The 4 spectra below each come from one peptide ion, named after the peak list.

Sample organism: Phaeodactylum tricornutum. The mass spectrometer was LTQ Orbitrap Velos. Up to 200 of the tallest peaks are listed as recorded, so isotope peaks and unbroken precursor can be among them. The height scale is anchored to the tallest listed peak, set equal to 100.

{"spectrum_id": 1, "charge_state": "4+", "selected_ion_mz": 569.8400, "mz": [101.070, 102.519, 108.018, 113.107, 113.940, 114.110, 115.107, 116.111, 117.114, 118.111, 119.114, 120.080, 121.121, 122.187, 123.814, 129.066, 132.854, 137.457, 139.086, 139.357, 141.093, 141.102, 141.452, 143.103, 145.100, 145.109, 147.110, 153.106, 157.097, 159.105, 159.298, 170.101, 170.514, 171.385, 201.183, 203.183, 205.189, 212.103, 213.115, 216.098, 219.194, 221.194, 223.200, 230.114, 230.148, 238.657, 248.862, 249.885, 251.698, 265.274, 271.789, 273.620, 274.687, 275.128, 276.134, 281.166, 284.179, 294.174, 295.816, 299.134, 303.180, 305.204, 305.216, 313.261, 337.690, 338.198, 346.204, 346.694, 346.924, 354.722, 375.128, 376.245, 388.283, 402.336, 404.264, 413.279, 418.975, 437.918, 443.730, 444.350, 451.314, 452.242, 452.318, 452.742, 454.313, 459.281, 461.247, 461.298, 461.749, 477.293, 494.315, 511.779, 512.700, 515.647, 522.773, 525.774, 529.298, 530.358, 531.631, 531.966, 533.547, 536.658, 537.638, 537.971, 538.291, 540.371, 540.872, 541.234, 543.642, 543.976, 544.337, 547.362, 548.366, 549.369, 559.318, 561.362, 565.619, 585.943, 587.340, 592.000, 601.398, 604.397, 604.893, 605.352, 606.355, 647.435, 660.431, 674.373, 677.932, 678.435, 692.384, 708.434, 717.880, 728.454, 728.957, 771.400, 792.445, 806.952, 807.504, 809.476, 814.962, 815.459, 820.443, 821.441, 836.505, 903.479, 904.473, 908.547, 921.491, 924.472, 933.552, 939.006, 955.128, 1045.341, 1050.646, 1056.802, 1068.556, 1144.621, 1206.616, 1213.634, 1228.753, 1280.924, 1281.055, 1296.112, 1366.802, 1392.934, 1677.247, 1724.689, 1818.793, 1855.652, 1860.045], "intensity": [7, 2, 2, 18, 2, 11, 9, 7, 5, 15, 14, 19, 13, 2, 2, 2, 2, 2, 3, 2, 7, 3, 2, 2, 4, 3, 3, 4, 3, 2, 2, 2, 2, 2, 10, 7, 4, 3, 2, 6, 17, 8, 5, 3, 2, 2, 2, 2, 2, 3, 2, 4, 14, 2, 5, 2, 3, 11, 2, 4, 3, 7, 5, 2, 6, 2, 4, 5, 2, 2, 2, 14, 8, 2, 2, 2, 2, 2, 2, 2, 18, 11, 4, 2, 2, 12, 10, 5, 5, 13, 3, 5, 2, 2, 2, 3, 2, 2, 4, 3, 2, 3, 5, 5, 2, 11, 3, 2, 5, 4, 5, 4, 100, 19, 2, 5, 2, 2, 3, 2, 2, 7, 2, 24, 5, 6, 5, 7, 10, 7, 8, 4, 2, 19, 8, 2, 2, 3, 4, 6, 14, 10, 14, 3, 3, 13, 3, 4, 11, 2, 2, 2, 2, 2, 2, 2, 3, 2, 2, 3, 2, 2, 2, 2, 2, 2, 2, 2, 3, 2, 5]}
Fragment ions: 101.070 -> immonium Q; 113.107 -> reporter; 114.110 -> reporter; 115.107 -> reporter; 116.111 -> reporter; 117.114 -> reporter; 118.111 -> reporter; 119.114 -> reporter; 121.121 -> reporter; 212.103 -> int. TQ-H2O; 216.098 -> int. QS; 230.114 -> int. TQ; 274.687 -> y2²⁺; 276.134 -> int. FQ; 305.216 -> cleaved tag; 376.245 -> b1; 451.314 -> y1; 452.318 -> y1 M+1; 459.281 -> b2-H2O; 477.293 -> b2; 530.358 -> y2-H2O; 540.371 -> y4²⁺; 540.872 -> y4²⁺ M+1; 548.366 -> y2; 549.369 -> y2 M+1; 561.362 -> int. QK[iTRAQ8plex]; 587.340 -> b3-H2O; 604.397 -> y5²⁺; 604.893 -> y5²⁺ M+1; 605.352 -> b3; 606.355 -> b3 M+1; 647.435 -> y3; 660.431 -> int. QK[iTRAQ8plex]V; 674.373 -> b4-H2O; 677.932 -> y6²⁺; 678.435 -> y6²⁺ M+1; 692.384 -> b4; 708.434 -> int. FQK[iTRAQ8plex]; 728.454 -> y7²⁺; 728.957 -> y7²⁺ M+1; 792.445 -> a5; 807.504 -> int. FQK[iTRAQ8plex]V; 809.476 -> int. TFQK[iTRAQ8plex]; 814.962 -> b9²⁺; 815.459 -> b9²⁺ M+1; 820.443 -> b5; 821.441 -> b5 M+1; 903.479 -> b6-H2O; 904.473 -> b6-H2O M+1; 921.491 -> b6; 1068.556 -> b7
Putative peptide: [iTRAQ8plex]-ATQSQTFQK[iTRAQ8plex]VPK[iTRAQ8plex] isolated at M+1
Posterior probability: 99%
Alternatives: none found
Molecular formula: C81[13C]21H171N26[15N]3O28

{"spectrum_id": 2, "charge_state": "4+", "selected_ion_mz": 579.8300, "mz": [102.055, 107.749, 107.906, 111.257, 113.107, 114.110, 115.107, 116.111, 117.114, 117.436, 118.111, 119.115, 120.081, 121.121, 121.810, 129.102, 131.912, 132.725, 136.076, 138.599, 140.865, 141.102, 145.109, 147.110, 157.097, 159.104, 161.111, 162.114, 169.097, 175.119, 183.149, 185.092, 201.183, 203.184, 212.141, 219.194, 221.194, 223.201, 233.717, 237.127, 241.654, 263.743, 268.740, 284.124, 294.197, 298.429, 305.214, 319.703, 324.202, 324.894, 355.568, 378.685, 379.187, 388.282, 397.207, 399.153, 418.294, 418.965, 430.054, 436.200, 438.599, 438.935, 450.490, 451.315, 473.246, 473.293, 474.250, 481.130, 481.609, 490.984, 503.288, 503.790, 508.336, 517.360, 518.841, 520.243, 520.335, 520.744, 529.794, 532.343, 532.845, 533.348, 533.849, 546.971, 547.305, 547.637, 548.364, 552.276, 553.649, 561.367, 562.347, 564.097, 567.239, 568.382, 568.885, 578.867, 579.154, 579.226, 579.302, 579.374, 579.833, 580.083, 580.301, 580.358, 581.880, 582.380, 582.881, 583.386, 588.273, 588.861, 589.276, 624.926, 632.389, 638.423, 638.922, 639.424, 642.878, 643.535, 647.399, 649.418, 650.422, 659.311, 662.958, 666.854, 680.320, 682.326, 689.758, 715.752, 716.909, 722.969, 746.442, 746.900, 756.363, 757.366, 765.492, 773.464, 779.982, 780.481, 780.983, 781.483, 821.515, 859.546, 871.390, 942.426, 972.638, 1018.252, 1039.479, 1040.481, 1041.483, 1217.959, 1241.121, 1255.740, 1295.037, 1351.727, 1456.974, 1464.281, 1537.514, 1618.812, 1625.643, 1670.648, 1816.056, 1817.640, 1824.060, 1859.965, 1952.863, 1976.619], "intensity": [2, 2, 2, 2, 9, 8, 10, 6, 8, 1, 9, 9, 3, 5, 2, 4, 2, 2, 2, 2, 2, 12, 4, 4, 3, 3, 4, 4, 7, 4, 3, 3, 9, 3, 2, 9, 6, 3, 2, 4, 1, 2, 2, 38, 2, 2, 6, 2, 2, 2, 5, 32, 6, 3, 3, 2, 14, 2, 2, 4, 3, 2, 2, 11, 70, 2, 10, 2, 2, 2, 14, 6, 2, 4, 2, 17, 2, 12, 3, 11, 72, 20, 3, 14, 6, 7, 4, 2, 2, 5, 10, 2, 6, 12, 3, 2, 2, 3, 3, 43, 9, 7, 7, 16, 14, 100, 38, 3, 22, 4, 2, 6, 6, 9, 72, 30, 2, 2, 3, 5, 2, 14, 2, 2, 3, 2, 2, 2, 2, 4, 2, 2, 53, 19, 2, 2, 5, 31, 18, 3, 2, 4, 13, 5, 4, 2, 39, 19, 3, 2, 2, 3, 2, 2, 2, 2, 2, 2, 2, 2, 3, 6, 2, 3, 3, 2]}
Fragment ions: 113.107 -> reporter; 114.110 -> reporter; 115.107 -> reporter; 116.111 -> reporter; 117.114 -> reporter; 118.111 -> reporter; 119.115 -> reporter; 121.121 -> reporter; 141.102 -> int. PA-CO; 169.097 -> int. PA; 175.119 -> y1; 237.127 -> y4²⁺; 284.124 -> int. PAD; 305.214 -> cleaved tag; 378.685 -> y7²⁺; 379.187 -> y7²⁺ M+1; 397.207 -> int. IPAD; 399.153 -> int. DPAD; 418.294 -> b1; 436.200 -> y8²⁺; 450.490 -> y14⁴⁺; 473.246 -> y4; 474.250 -> y4 M+1; 517.360 -> b2; 520.243 -> y10²⁺; 520.744 -> y10²⁺ M+1; 532.845 -> b4²⁺; 533.348 -> b4²⁺ M+1; 533.849 -> b4²⁺ M+2; 567.239 -> int. PADPAD; 582.380 -> b5²⁺; 582.881 -> b5²⁺ M+1; 583.386 -> b5²⁺ M+2; 588.273 -> y5; 589.276 -> y5 M+1; 632.389 -> b3; 638.922 -> b6²⁺; 639.424 -> b6²⁺ M+1; 647.399 -> int. VDK[iTRAQ8plex]; 659.311 -> y6; 722.969 -> b8²⁺; 756.363 -> y7; 757.366 -> y7 M+1; 780.481 -> b9²⁺; 780.983 -> b9²⁺ M+1; 781.483 -> b9²⁺ M+2; 871.390 -> y8; 942.426 -> y9; 1039.479 -> y10; 1040.481 -> y10 M+1; 1041.483 -> y10 M+2
Putative peptide: [iTRAQ8plex]-LVDK[iTRAQ8plex]VIPADPADPNSR isolated at M+1
Posterior probability: 99%
Alternatives: none found
Molecular formula: C88[13C]14H171N27[15N]2O31

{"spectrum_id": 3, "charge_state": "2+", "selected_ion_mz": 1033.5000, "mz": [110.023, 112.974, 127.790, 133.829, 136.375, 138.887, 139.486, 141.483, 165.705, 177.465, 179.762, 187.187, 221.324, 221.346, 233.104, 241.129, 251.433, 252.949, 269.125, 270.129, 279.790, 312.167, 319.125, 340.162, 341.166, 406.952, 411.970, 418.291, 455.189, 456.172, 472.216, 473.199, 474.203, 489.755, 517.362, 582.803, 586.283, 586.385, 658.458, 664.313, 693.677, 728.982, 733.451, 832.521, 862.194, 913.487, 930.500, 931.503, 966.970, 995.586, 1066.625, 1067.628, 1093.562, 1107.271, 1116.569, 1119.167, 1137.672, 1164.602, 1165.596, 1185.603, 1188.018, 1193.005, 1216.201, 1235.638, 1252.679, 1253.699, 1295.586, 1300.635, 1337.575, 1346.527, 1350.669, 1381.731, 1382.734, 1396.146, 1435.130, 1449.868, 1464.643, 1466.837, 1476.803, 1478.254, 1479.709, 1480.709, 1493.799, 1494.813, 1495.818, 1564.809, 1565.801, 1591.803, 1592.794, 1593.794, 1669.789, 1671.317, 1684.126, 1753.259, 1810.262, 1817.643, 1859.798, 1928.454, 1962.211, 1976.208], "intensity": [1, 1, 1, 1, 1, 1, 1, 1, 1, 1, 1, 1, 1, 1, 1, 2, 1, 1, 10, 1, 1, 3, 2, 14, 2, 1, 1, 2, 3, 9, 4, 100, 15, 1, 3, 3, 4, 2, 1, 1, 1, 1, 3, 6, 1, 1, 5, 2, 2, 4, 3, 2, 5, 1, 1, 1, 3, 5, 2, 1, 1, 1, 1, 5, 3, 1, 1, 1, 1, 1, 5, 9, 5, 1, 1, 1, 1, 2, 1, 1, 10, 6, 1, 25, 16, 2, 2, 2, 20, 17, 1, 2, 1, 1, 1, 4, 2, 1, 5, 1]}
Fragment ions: 269.125 -> int. PGN; 270.129 -> int. PGN M+1; 319.125 -> y3; 340.162 -> int. PGNA; 341.166 -> int. PGNA M+1; 455.189 -> y5-H2O; 456.172 -> y5-NH3; 473.199 -> y5; 474.203 -> y5 M+1; 517.362 -> b2; 586.283 -> y6; 586.385 -> b3-H3PO4; 733.451 -> b4-H3PO4; 832.521 -> b5-H3PO4; 930.500 -> b5; 931.503 -> b5 M+1; 995.586 -> b6-H3PO4; 1066.625 -> b7-H3PO4; 1067.628 -> b7-H3PO4 M+1; 1093.562 -> b6; 1164.602 -> b7; 1165.596 -> b7 M+1; 1235.638 -> b8; 1252.679 -> b9-H3PO4; 1253.699 -> b9-H3PO4 M+1; 1350.669 -> b9; 1381.731 -> b10-H3PO4; 1382.734 -> b10-H3PO4 M+1; 1479.709 -> b10; 1480.709 -> b10 M+1; 1494.813 -> b11-H3PO4; 1495.818 -> b11-H3PO4 M+1; 1564.809 -> a11; 1565.801 -> a11 M+1; 1592.794 -> b11; 1593.794 -> b11 M+1
Putative peptide: [iTRAQ8plex]-LVS[Phospho]FVYAADEIPGNAD isolated at M+1
Posterior probability: 99%
Alternatives: none found
Molecular formula: C83[13C]7H138N20[15N]O32P

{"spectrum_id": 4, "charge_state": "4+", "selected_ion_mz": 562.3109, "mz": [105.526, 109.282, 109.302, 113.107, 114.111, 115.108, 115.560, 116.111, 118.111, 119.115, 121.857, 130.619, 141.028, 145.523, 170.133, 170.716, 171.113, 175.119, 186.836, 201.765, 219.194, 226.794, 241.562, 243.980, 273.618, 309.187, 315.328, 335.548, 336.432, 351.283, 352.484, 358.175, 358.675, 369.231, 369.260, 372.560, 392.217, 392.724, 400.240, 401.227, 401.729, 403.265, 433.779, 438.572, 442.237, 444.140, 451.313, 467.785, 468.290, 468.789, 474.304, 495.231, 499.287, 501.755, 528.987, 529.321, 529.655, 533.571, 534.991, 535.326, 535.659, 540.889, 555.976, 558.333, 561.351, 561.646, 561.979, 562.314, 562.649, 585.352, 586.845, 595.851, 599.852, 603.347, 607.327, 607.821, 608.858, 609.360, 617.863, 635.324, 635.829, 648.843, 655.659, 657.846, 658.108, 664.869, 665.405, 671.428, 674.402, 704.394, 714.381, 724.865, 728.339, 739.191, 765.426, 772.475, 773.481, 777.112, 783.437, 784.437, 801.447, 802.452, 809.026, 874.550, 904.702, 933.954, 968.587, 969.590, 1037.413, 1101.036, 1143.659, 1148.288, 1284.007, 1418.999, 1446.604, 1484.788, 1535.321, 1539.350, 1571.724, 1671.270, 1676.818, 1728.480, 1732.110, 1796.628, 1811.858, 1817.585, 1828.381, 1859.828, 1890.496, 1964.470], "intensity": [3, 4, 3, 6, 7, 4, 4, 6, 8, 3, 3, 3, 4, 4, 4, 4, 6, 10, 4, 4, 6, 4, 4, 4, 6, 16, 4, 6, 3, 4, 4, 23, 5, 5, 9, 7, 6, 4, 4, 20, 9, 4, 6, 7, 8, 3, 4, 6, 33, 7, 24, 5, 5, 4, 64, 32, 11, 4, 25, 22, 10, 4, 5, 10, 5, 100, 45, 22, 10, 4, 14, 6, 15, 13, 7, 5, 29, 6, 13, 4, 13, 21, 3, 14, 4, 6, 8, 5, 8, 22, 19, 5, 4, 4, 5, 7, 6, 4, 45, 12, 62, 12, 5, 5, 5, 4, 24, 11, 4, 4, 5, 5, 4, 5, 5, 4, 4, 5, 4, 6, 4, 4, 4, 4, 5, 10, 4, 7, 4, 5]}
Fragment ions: 113.107 -> reporter; 114.111 -> reporter; 115.108 -> reporter; 116.111 -> reporter; 118.111 -> reporter; 119.115 -> reporter; 175.119 -> y1; 369.260 -> b1²⁺; 392.217 -> y7-H2O²⁺; 392.724 -> y7-H2O²⁺ M+1; 401.227 -> y7²⁺; 401.729 -> y7²⁺ M+1; 433.779 -> b2²⁺; 468.290 -> b3-H3PO4²⁺; 468.789 -> b3-H3PO4²⁺ M+1; 474.304 -> y4; 499.287 -> y9-H2O²⁺; 562.314 -> prec⁴⁺; 603.347 -> y5; 607.821 -> b5-NH3²⁺; 617.863 -> b6-H3PO4²⁺; 657.846 -> b6-H2O²⁺; 674.402 -> b7-H3PO4²⁺; 704.394 -> y6; 783.437 -> y7-H2O; 784.437 -> y7-H2O M+1; 801.447 -> y7; 802.452 -> y7 M+1
Putative peptide: [iTRAQ8plex]-K[iTRAQ8plex]ES[Phospho]PTTLPTESVLR
Posterior probability: 98%
Alternatives: none found
Molecular formula: C81[13C]14H165N24[15N]2O33P